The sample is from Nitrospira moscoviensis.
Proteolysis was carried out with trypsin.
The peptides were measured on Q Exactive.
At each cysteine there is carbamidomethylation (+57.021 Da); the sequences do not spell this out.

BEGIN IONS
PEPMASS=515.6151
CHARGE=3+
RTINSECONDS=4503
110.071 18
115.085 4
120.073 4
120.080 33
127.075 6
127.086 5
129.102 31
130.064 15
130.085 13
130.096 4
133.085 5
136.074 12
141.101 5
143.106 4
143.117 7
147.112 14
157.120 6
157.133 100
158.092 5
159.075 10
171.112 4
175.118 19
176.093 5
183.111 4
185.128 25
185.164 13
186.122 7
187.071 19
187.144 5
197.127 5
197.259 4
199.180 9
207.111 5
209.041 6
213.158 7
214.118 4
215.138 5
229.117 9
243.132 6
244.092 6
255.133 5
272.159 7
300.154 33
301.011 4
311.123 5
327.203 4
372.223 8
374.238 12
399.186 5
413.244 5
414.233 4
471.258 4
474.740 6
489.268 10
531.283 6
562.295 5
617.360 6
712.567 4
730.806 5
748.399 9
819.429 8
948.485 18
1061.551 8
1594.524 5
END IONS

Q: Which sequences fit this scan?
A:
1. AIDALIEAMKDGAVK (99%)

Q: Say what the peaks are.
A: 129.102 y1-H2O | 130.085 y1-NH3 | 143.117 int AV-CO | 147.112 y1 | 157.133 a2 | 159.075 int DA-CO | 171.112 int AV | 185.128 b2 | 187.071 int DA | 215.138 int IE-CO | 229.117 int ID | 243.132 int IE | 244.092 int DGA | 272.159 a3 | 300.154 b3 | 374.238 y4 | 471.258 y5-H2O | 474.740 y9^2+ | 489.268 y5 | 531.283 y10^2+ | 617.360 y6 | 748.399 y7 | 819.429 y8 | 948.485 y9 | 1061.551 y10

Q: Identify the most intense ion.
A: What appears at m/z 157.133 is a2, namely the first 2 residues (AI), charge 1+, minus CO.

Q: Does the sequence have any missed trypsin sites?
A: No cut occurred after K10, so the count is 1.

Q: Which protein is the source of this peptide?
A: HEAT repeat domain-containing protein (NITMOv2_4500, A0A0K2GJ22), residues 261 to 275.

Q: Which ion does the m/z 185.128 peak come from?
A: Ion b2 is the peak at m/z 185.128: the first 2 residues (AI), charge 1+.